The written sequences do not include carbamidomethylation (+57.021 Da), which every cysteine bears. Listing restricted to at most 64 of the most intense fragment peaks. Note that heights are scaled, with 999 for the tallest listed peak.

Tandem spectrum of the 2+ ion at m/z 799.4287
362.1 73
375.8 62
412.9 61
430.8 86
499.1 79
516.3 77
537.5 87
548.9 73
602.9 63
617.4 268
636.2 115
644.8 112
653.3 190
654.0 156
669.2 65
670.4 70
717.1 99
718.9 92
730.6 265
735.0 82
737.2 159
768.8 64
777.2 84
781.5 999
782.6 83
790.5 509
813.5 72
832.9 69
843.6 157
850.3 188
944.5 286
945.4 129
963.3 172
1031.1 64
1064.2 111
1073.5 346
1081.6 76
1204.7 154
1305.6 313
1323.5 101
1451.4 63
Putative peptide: EYTMETILTQLKK
Confidence in the match: very strong
Could also be: n/a
Mods: none
Chemical formula: C71H120N16O23S
Calculated monoisotopic mass: 1596.8433 Da
Cleavages seen: 10 of 12
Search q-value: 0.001
Protein's organism: Oryza sativa
Precursor neutral mass: 1596.843 Da
Stretches of unproven order: Q10-L11
Fragment assignments: y4-NH3 = 499.1, y4 = 516.3, y9++ = 537.5, y10++ = 602.9, y5 = 617.4, b5-H2O = 636.2, y11++ = 653.3, b5 = 654.0, y6 = 730.6, y12++ = 735.0, b6-H2O = 737.2, precursor-H2O++ = 790.5, y7 = 843.6, b7-H2O = 850.3, y8 = 944.5, y8 13C = 945.4, b8-H2O = 963.3, y9 = 1073.5, y10 = 1204.7, y11 = 1305.6, b11 = 1323.5

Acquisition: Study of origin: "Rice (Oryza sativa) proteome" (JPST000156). The origin of the sample is Oryza sativa. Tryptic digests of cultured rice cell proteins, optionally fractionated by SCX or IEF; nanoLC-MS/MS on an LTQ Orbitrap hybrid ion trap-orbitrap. Conditions of this sample: material: undifferentiated cultured cells; extract: tryptic digest. Enzymatic digestion was performed using trypsin. Data were collected on LTQ Orbitrap. The fragment scans are low resolution (about ±0.5 m/z).